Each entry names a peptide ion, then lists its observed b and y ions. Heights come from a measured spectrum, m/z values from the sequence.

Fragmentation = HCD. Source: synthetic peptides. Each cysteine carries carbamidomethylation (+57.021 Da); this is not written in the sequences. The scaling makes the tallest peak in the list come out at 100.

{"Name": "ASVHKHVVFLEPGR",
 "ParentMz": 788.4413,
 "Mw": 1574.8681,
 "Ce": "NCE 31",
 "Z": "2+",
 "ms2": [[175.119,7,"y(1)"],[329.193,42,"y(3)"],[395.204,30,"b(4)"],[458.236,6,"y(4)"],[523.299,34,"b(5)"],[527.296,4,"y(9)++"],[571.320,9,"y(5)"],[591.343,4,"y(10)++"],[624.348,4,"b(11)++"],[659.873,22,"y(11)++"],[709.407,8,"y(12)++"],[718.388,18,"y(6)"],[752.923,7,"y(13)++"],[759.426,13,"b(7)"],[817.457,32,"y(7)"],[858.494,7,"b(8)"],[916.525,24,"y(8)"],[1005.563,4,"b(9)"],[1053.584,100,"y(9)"],[1118.647,5,"b(10)"],[1181.679,36,"y(10)"],[1247.690,16,"b(11)"]]}

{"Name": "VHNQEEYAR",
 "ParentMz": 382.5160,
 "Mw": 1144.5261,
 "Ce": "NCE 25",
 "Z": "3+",
 "ms2": [[175.119,25,"y(1)"],[205.113,8,"y(3)++"],[237.135,29,"b(2)"],[246.156,43,"y(2)"],[304.643,8,"b(5)++"],[351.178,14,"b(3)"],[409.219,100,"y(3)"],[479.236,39,"b(4)"],[538.262,49,"y(4)"],[608.279,27,"b(5)"],[667.305,6,"y(5)"],[737.321,15,"b(6)"]]}

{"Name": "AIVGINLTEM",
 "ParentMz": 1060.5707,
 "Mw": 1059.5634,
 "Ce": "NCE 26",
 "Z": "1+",
 "ms2": [[341.218,52,"b(4)"],[380.149,10,"y(3)"],[454.302,32,"b(5)"],[493.233,7,"y(4)"],[568.345,68,"b(6)"],[607.276,30,"y(5)"],[681.429,100,"b(7)"],[777.381,17,"y(7)"],[782.477,51,"b(8)"],[876.450,46,"y(8)"],[911.520,34,"b(9)"]]}

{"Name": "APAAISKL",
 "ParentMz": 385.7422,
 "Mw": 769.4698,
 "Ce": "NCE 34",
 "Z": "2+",
 "ms2": [[132.102,90,"y(1)"],[169.097,100,"b(2)"],[240.134,96,"b(3)"],[260.197,49,"y(2)"],[311.171,24,"b(4)"],[347.229,74,"y(3)"],[350.224,83,"y(7)++"],[460.313,23,"y(4)"],[531.350,53,"y(5)"],[602.387,66,"y(6)"],[699.440,10,"y(7)"]]}

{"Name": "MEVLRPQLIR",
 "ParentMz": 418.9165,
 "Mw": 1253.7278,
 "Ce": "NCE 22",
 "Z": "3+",
 "ms2": [[175.119,1,"y(1)"],[261.090,18,"b(2)"],[360.159,2,"b(3)"],[391.753,4,"y(6)++"],[448.295,22,"y(7)++"],[497.830,100,"y(8)++"],[562.351,81,"y(9)++"],[626.398,2,"y(5)"]]}

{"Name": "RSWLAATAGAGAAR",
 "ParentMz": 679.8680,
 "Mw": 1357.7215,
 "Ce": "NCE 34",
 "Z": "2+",
 "ms2": [[175.119,100,"y(1)"],[244.140,7,"b(2)"],[429.235,4,"b(8)++"],[457.746,21,"b(9)++"],[493.264,7,"b(10)++"],[502.273,12,"y(6)"],[521.775,7,"b(11)++"],[543.304,10,"b(4)"],[573.310,9,"y(7)"],[614.341,11,"b(5)"],[674.358,21,"y(8)"],[685.378,13,"b(6)"],[745.395,26,"y(9)"],[786.426,11,"b(7)"],[816.432,30,"y(10)"],[857.463,7,"b(8)"],[914.484,17,"b(9)"],[929.516,20,"y(11)"],[985.521,11,"b(10)"],[1042.543,17,"b(11)"],[1113.580,22,"b(12)"],[1115.596,23,"y(12)"],[1184.617,27,"b(13)"],[1202.628,51,"y(13)"]]}

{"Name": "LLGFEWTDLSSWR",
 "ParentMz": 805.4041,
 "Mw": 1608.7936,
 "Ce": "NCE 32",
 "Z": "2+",
 "ms2": [[175.119,11,"y(1)"],[227.175,43,"b(2)"],[284.197,37,"b(3)"],[361.198,6,"y(2)"],[431.265,3,"b(4)"],[448.230,13,"y(3)"],[535.262,27,"y(4)"],[560.308,3,"b(5)"],[648.346,43,"y(5)"],[748.862,1,"y(12)++"],[763.373,37,"y(6)"],[864.421,76,"y(7)"],[962.462,1,"b(8)"],[1050.500,100,"y(8)"],[1179.543,67,"y(9)"],[1326.611,14,"y(10)"],[1383.633,86,"y(11)"],[1496.717,5,"y(12)"]]}

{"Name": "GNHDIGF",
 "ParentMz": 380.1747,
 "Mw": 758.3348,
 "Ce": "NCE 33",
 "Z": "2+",
 "ms2": [[166.086,100,"y(1)"],[212.582,2,"b(4)++"],[223.108,26,"y(2)"],[309.131,16,"b(3)"],[424.158,77,"b(4)"],[537.242,9,"b(5)"],[594.263,15,"b(6)"]]}

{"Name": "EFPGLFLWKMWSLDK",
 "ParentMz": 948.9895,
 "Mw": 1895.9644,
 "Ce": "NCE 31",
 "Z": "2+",
 "ms2": [[147.113,10,"y(1)"],[262.140,18,"y(2)"],[277.118,11,"b(2)"],[375.224,6,"y(3)"],[431.193,3,"b(4)"],[462.256,16,"y(4)"],[544.277,6,"b(5)"],[648.335,12,"y(5)"],[677.355,6,"y(10)++"],[691.345,4,"b(6)"],[733.897,4,"y(11)++"],[762.408,5,"y(12)++"],[779.376,16,"y(6)"],[804.429,4,"b(7)"],[810.934,100,"y(13)++"],[884.468,5,"y(14)++"],[907.471,16,"y(7)"],[990.508,2,"b(8)"],[1093.550,25,"y(8)"],[1206.634,16,"y(9)"],[1249.644,1,"b(10)"],[1353.702,16,"y(10)"],[1466.786,2,"y(11)"],[1523.808,5,"y(12)"],[1620.861,8,"y(13)"]]}

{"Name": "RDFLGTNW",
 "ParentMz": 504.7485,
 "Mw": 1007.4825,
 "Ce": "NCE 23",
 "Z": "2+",
 "ms2": [[205.097,49,"y(1)"],[272.135,2,"b(2)"],[319.140,24,"y(2)"],[345.682,2,"b(6)++"],[402.704,1,"b(7)++"],[419.204,6,"b(3)"],[420.188,3,"y(3)"],[477.209,6,"y(4)"],[532.288,36,"b(4)"],[589.309,20,"b(5)"],[690.357,44,"b(6)"],[804.400,100,"b(7)"]]}

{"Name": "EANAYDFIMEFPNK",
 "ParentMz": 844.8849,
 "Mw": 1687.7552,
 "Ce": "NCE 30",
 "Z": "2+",
 "ms2": [[147.113,4,"y(1)"],[201.087,10,"b(2)"],[261.156,14,"y(2)"],[315.130,31,"b(3)"],[358.208,100,"y(3)"],[386.167,17,"b(4)"],[505.277,53,"y(4)"],[549.230,4,"b(5)"],[634.320,17,"y(5)"],[664.257,2,"b(6)"],[765.360,40,"y(6)"],[811.326,2,"b(7)"],[878.444,22,"y(7)"],[924.410,2,"b(8)"],[1025.512,22,"y(8)"],[1140.539,39,"y(9)"],[1303.603,30,"y(10)"],[1374.640,8,"y(11)"],[1488.683,3,"y(12)"]]}

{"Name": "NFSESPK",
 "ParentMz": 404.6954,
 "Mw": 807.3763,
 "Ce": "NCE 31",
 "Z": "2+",
 "ms2": [[147.113,20,"y(1)"],[244.166,66,"y(2)"],[262.119,8,"b(2)"],[331.198,37,"y(3)"],[347.674,3,"y(6)++"],[460.240,28,"y(4)"],[547.272,100,"y(5)"],[694.341,37,"y(6)"]]}

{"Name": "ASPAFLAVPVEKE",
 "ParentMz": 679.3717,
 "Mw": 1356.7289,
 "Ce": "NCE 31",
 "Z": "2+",
 "ms2": [[148.060,1,"y(1)"],[159.076,6,"b(2)"],[256.129,9,"b(3)"],[276.155,20,"y(2)"],[327.166,16,"b(4)"],[405.198,14,"y(3)"],[474.235,10,"b(5)"],[516.292,3,"y(9)++"],[587.319,8,"b(6)"],[600.337,35,"y(11)++"],[601.319,100,"y(5)"],[643.853,3,"y(12)++"],[658.356,8,"b(7)"],[700.388,25,"y(6)"],[757.424,5,"b(8)"],[771.425,35,"y(7)"],[884.509,30,"y(8)"],[1031.577,25,"y(9)"],[1102.614,10,"y(10)"],[1199.667,4,"y(11)"]]}